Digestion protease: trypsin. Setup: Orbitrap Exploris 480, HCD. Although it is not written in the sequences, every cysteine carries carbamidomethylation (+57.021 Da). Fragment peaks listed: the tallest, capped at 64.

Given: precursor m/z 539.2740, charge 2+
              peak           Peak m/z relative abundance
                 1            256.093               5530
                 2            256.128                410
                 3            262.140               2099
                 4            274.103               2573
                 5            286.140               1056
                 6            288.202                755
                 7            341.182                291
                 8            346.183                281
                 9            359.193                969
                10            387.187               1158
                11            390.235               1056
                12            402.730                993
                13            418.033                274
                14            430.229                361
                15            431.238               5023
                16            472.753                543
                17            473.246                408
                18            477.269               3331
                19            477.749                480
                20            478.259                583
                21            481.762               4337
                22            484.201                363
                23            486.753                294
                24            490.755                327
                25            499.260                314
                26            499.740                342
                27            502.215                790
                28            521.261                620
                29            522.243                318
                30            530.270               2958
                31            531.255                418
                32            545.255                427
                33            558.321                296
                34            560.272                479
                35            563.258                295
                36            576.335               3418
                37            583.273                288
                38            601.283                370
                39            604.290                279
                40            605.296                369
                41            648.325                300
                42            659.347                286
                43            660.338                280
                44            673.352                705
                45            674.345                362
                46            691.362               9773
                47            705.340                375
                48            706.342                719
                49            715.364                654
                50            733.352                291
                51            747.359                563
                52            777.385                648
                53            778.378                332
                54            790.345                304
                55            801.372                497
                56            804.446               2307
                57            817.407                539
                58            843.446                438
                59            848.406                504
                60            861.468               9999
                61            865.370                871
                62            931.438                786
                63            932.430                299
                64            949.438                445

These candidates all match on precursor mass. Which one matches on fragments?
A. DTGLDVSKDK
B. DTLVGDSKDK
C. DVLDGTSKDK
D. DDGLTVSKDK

A.

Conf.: very strong
Fragment assignments: y8 861.47; y6 691.36; b3-H2O 256.09; y8²⁺ 431.24; y9²⁺ 481.76; y5 576.34; y4 477.27; precursor-H2O²⁺ 530.27; b3 274.10; y7 804.45; y2 262.14; b4 387.19; internal GLD 286.14; y3 390.24; y7²⁺ 402.73; a4 359.19; b5 502.22; b9 931.44; y6-H2O 673.35; y9-H2O²⁺ 472.75; y9-NH3²⁺ 473.25; b6 601.28; b5-H2O 484.20; internal DVSK 430.23; y5-H2O 558.32; b6-H2O 583.27; y6²⁺ 346.18